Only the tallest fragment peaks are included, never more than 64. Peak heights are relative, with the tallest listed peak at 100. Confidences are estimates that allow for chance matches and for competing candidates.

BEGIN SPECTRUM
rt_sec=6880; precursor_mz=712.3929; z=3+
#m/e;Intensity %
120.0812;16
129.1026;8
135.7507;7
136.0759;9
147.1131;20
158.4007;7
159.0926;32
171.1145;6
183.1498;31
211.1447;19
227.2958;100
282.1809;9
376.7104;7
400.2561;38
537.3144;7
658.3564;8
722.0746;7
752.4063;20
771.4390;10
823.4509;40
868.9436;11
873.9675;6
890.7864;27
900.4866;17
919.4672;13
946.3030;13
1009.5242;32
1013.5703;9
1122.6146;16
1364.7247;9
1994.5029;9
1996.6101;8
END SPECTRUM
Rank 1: PLAFGTALELLWASQHPGVK
How sure: high
Elemental formula: C101H155N25O26 | Theoretical neutral mass: 2134.1575 Da | Order not fixed by the main ion series: P1-L2, F4-A7, S14-Q15, P17-V19
Marked peaks: y_1 147.1131, y_4 400.2561, y_5 537.3144, y_7 752.4063, y_7++ 376.7104, y_8 823.4509, y_9 1009.5242, y_10 1122.6146, y_12 1364.7247, b_2 211.1447, b_3 282.1809, b_7 658.3564, b_8 771.4390, b_9 900.4866, b_10 1013.5703, y_1-H2O 129.1026, a_2 183.1498, imm(F) 120.0812, imm(W) 159.0926

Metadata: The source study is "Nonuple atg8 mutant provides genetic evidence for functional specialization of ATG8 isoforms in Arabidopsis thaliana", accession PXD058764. Sample species: Arabidopsis thaliana. Digested with trypsin. Instrument = Orbitrap Exploris 480; fragmentation = HCD.